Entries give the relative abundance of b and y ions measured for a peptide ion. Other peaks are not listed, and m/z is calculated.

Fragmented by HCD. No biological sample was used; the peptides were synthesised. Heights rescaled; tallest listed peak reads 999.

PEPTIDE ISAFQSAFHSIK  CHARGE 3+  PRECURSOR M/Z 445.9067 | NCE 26
mz[147.113] = 190 y1, mz[201.123] = 220 b2, mz[260.197] = 60 y2, mz[316.182] = 30 y5++, mz[347.229] = 130 y3, mz[395.216] = 30 y7++, mz[459.246] = 110 y8++, mz[484.288] = 140 y4, mz[532.780] = 509 y9++, mz[568.298] = 360 y10++
mz[611.814] = 999 y11++, mz[631.356] = 220 y5, mz[702.393] = 210 y6, mz[789.425] = 769 y7, mz[917.484] = 310 y8, mz[989.484] = 10 b9, mz[1064.552] = 90 y9, mz[1076.516] = 30 b10

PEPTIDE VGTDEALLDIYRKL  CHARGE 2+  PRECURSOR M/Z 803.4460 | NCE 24
mz[132.102] = 20 y1, mz[157.097] = 60 b2, mz[258.145] = 60 b3, mz[260.197] = 260 y2, mz[373.172] = 250 b4, mz[416.298] = 220 y3, mz[502.214] = 180 b5, mz[552.842] = 30 y9++, mz[573.251] = 250 b6, mz[579.361] = 430 y4
mz[617.364] = 240 y10++, mz[673.851] = 160 b12++, mz[674.877] = 120 y11++, mz[686.336] = 340 b7, mz[692.445] = 679 y5, mz[725.401] = 350 y12++, mz[737.899] = 679 b13++, mz[753.912] = 500 y13++, mz[799.420] = 290 b8, mz[807.472] = 999 y6
mz[914.447] = 420 b9, mz[920.556] = 699 y7, mz[1027.531] = 100 b10, mz[1033.641] = 549 y8, mz[1104.678] = 380 y9, mz[1190.594] = 70 b11, mz[1233.720] = 150 y10, mz[1346.695] = 170 b12, mz[1348.747] = 80 y11

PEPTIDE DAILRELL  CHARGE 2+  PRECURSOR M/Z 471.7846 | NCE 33
mz[132.102] = 350 y1, mz[187.071] = 240 b2, mz[245.186] = 150 y2, mz[300.155] = 110 b3, mz[378.753] = 70 y6++, mz[530.330] = 280 y4, mz[569.341] = 50 b5, mz[643.414] = 999 y5, mz[698.383] = 230 b6, mz[756.498] = 490 y6
mz[811.467] = 120 b7

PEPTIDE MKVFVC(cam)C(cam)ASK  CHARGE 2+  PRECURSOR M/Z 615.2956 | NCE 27
mz[147.113] = 40 y1, mz[234.145] = 80 y2, mz[260.143] = 500 b2, mz[305.182] = 20 y3, mz[359.211] = 420 b3, mz[465.213] = 50 y4, mz[485.728] = 10 y8++, mz[506.280] = 80 b4, mz[549.775] = 290 y9++, mz[605.348] = 70 b5
mz[625.243] = 260 y5, mz[724.312] = 250 y6, mz[765.379] = 10 b6, mz[871.380] = 819 y7, mz[970.448] = 999 y8, mz[996.446] = 20 b8, mz[1083.478] = 20 b9, mz[1098.543] = 50 y9

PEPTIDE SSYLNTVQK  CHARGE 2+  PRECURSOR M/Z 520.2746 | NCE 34
mz[147.113] = 390 y1, mz[175.071] = 260 b2, mz[275.171] = 480 y2, mz[338.135] = 180 b3, mz[374.240] = 280 y3, mz[433.243] = 40 y7++, mz[451.219] = 30 b4, mz[475.287] = 300 y4, mz[589.330] = 999 y5, mz[702.414] = 849 y6
mz[865.478] = 390 y7, mz[952.510] = 50 y8

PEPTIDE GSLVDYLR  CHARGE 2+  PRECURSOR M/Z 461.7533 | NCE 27
mz[145.061] = 60 b2, mz[175.119] = 60 y1, mz[258.145] = 190 b3, mz[288.203] = 30 y2, mz[333.184] = 20 y5++, mz[357.213] = 30 b4, mz[389.727] = 40 y6++, mz[451.266] = 240 y3, mz[566.293] = 999 y4, mz[665.362] = 839 y5
mz[778.446] = 140 y6

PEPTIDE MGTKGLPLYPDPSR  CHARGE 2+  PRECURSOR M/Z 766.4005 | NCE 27
mz[175.119] = 70 y1, mz[290.117] = 50 b3, mz[359.204] = 539 y3, mz[418.212] = 50 b4, mz[475.233] = 60 b5, mz[571.283] = 220 y5, mz[588.317] = 490 b6, mz[621.846] = 80 y11++, mz[672.370] = 40 y12++, mz[944.484] = 999 y8
mz[961.518] = 90 b9, mz[1057.568] = 70 y9, mz[1058.570] = 90 b10, mz[1114.589] = 250 y10, mz[1173.597] = 220 b11

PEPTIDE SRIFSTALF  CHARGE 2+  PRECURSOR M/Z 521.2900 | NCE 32
mz[166.086] = 500 y1, mz[244.140] = 10 b2, mz[279.170] = 140 y2, mz[350.207] = 10 y3, mz[382.208] = 10 b7++, mz[504.293] = 40 b4, mz[591.325] = 20 b5, mz[692.373] = 160 b6, mz[763.410] = 999 b7, mz[876.494] = 410 b8

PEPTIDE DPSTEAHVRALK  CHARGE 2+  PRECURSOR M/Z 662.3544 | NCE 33
mz[147.113] = 100 y1, mz[213.087] = 100 b2, mz[300.119] = 60 b3, mz[331.234] = 50 y3, mz[462.275] = 30 y8++, mz[487.335] = 80 y4, mz[497.241] = 40 b9++, mz[512.799] = 100 y9++, mz[530.209] = 30 b5, mz[532.760] = 80 b10++
mz[556.315] = 110 y10++, mz[586.404] = 90 y5, mz[589.302] = 50 b11++, mz[601.246] = 40 b6, mz[604.841] = 999 y11++, mz[723.462] = 140 y6, mz[738.305] = 40 b7, mz[794.500] = 170 y7, mz[923.542] = 130 y8, mz[1024.590] = 130 y9
mz[1111.622] = 100 y10

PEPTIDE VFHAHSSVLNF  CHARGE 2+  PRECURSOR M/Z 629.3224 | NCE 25
mz[166.086] = 292 y1, mz[247.144] = 92 b2, mz[280.129] = 615 y2, mz[383.685] = 108 b7++, mz[384.203] = 92 b3, mz[393.213] = 138 y3, mz[433.219] = 446 b8++, mz[455.240] = 61 b4, mz[489.761] = 446 b9++, mz[506.254] = 123 y9++
mz[546.783] = 953 b10++, mz[592.299] = 108 b5, mz[679.331] = 108 b6, mz[766.363] = 154 b7, mz[803.405] = 31 y7, mz[865.432] = 661 b8, mz[874.442] = 31 y8, mz[978.516] = 999 b9, mz[1011.501] = 108 y9, mz[1092.558] = 154 b10